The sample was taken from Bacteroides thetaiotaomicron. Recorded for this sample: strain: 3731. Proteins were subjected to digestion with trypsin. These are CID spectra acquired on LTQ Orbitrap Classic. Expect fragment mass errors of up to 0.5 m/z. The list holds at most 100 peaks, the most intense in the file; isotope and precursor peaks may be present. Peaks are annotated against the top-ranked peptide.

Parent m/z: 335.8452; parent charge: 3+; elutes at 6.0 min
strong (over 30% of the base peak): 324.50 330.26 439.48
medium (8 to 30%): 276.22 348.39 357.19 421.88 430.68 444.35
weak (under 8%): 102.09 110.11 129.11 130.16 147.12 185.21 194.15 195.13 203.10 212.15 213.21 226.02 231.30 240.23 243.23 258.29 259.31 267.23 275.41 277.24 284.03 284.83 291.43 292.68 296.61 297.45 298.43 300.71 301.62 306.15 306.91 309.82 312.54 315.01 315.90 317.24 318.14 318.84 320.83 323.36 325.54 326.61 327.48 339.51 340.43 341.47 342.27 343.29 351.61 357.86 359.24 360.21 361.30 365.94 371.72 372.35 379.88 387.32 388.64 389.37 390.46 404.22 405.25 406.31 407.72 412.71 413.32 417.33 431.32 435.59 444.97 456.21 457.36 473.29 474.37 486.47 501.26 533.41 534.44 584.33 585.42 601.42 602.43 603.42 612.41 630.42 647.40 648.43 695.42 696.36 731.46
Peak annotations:
147.12	y_1
276.22	y_2
405.25	y_3
324.50	y_5^2
439.48	y_7^2
359.24	b_3
365.94	b_6^2
129.11	y_1-18
387.32	y_3-18
342.27	b_3-17
584.33	b_5-17
330.26	parent-18^3
360.21	b_3 13C
406.31	y_3 13C
585.42	b_5-17 13C
Potential peptides:
  KTENKEEK (prob. 99%)
Chemical formula: C41H72N12O17
Theoretical neutral mass: 1004.5138 Da
Mass error: -0.1 ppm
Intensity explained: 59%
Bonds covered: 5 of 7
Residues whose order the peaks leave open: T2-E3, N4-K5